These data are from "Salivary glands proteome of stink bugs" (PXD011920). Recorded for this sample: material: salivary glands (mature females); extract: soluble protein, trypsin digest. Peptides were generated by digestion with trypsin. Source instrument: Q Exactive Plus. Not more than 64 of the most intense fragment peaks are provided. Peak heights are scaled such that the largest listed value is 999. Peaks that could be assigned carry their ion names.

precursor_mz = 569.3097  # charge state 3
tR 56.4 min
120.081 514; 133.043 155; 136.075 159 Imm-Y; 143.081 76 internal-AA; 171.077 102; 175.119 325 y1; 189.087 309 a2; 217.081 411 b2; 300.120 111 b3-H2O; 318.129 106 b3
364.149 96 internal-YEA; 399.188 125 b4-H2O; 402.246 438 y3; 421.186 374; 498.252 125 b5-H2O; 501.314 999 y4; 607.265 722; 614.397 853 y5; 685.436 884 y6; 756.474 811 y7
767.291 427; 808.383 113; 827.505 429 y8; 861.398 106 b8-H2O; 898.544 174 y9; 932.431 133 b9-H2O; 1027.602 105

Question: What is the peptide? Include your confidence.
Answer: SETVVYEAAAALVNLR 0.99